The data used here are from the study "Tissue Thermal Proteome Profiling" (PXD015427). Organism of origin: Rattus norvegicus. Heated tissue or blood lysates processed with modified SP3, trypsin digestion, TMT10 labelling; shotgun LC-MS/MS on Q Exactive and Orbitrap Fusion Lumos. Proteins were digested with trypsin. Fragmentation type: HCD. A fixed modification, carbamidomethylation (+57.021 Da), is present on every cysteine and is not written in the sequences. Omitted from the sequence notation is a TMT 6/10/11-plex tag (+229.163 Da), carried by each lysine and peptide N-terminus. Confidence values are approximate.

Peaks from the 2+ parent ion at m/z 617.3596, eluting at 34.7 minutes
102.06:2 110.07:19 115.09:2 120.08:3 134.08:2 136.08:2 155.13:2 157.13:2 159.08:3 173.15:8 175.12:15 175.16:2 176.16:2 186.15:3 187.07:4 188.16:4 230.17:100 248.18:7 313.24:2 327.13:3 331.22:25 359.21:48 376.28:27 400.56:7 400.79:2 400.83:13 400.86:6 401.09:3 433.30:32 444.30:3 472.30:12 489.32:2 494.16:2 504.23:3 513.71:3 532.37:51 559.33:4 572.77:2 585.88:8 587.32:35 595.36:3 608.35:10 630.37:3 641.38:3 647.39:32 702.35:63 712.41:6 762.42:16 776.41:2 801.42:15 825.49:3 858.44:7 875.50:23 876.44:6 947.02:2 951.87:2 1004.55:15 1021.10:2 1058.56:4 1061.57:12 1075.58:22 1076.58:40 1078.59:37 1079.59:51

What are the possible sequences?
{"ELDDVGK": "99%"}

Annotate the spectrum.
| m/z | ion |
|---|---|
| 230.17 | whole tag |
| 702.35 | b4 |
| 532.37 | y3 |
| 359.21 | b1 |
| 587.32 | b3 |
| 647.39 | y4 |
| 433.30 | y2 |
| 376.28 | y1 |
| 331.22 | a1 |
| 875.50 | y6 |
| 762.42 | y5 |
| 801.42 | b5 |
| 472.30 | b2 |
| 608.35 | precursor-18^2 |
| 858.44 | b6 |
| 559.33 | a3 |
| 630.37 | y4-17 |
| 444.30 | a2 |
| 102.06 | immonium E |

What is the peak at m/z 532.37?
m/z 532.37 is labelled y3, which refers to the last 3 residues (VGK), charge 1+.

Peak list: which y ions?
y1, y2, y3, y4, y5 and y6.

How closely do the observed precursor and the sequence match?
Taking 617.3582 as the calculated m/z, the error equals +2.3 ppm.